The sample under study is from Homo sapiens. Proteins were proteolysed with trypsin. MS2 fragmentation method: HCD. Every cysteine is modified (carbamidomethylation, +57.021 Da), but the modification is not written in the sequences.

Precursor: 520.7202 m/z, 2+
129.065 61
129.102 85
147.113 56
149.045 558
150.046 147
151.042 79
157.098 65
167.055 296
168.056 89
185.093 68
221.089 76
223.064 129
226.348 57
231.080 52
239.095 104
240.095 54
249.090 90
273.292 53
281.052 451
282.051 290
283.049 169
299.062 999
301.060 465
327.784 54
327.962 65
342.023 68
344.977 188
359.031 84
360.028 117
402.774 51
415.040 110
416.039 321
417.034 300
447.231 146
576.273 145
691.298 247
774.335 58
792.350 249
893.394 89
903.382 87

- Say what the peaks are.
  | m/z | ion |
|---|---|
| 185.093 | b2-CH4SO |
| 231.080 | b2-H2O |
| 249.090 | b2 |
| 447.231 | y5 |
| 576.273 | y6 |
| 691.298 | y7 |
| 774.335 | y8-H2O |
| 792.350 | y8 |
| 893.394 | y9 |

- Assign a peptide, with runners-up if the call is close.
  M[Oxidation]TTDEGTGGR - 99%